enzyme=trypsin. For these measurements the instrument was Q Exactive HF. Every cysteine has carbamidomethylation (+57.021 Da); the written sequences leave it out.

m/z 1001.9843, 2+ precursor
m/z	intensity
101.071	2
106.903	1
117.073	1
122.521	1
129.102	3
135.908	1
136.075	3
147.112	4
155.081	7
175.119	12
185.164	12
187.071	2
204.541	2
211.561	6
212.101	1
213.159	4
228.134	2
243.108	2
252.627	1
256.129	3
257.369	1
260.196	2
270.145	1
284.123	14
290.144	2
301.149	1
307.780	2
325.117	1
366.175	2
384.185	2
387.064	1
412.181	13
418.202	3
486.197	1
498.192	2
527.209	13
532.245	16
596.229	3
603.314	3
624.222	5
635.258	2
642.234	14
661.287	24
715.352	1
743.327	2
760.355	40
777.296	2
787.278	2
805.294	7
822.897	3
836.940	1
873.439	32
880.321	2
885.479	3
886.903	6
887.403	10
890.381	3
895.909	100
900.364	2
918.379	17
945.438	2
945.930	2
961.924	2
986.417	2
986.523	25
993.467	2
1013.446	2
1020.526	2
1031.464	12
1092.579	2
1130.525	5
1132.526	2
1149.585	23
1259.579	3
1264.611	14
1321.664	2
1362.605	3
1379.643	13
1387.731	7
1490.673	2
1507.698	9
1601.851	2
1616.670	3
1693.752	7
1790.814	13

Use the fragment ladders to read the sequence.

Converting the precursor at m/z 1001.9843 (2+) to neutral mass gives 2001.954 Da.

y series, read from the C-terminus, starting from water plus a proton (19.018):
y1 175.119: +156.101 = R
y2 290.144: +115.025 = D
y3 418.202: +128.058 = Q
y4 532.245: +114.043 = N
y5 661.287: +129.042 = E
y6 760.355: +99.068 = V
y7 873.439: +113.084 = L/I
y8 986.523: +113.084 = L/I
y9 1149.585: +163.062 = Y
y10 1264.611: +115.026 = D
y11 1379.643: +115.032 = D
y12 1507.698: +128.055 = Q
y14 1693.752: +186.054 = perhaps A + D, or E + G (order unknown)
y15 1790.814: +97.062 = P
Mass difference, last y ion to MH+: 212.15 = perhaps L/I + V (order unknown)

From the N-terminus, the b series, with one proton (1.007) as its origin:
b2 213.159: +212.152 = perhaps L/I + V (order unknown)
b 1130.525: +917.366 = unidentified residues

So far the sequence reads (212.152 Da)P(186.054 Da)QDDYLLVENQDR, with masses in place of the unread parts. Mass does not tell L from I, so L stands for either.

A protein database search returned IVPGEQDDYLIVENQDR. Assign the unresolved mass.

Gap 212.152 -> IV (212.152)
Gap 186.054 -> GE (186.064)
The whole peptide comes to 2001.964 Da, against 2001.954 measured.

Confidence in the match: 90%
Ions assigned: imm Q 101.071, imm Y 136.075, int(PG) 155.081, y1 175.119, a2 185.164, int(GE) 187.071, b2 213.159, int(NQ) 243.108, int(PGE) 284.123, y2 290.144, int(PGEQ) 412.181, y3 418.202, int(PGEQD) 527.209, y4 532.245, int(PGEQDD) 642.234, y5 661.287, y6-17 743.327, y6 760.355, y7 873.439, y15-18^2 886.903, y15-17^2 887.403, y15^2 895.909, y16^2 945.438, y8 986.523, parent-17^2 993.467, b10 1130.525, y9 1149.585, y10 1264.611, y11-17 1362.605, y11 1379.643, y12-17 1490.673, y12 1507.698, y14 1693.752, y15 1790.814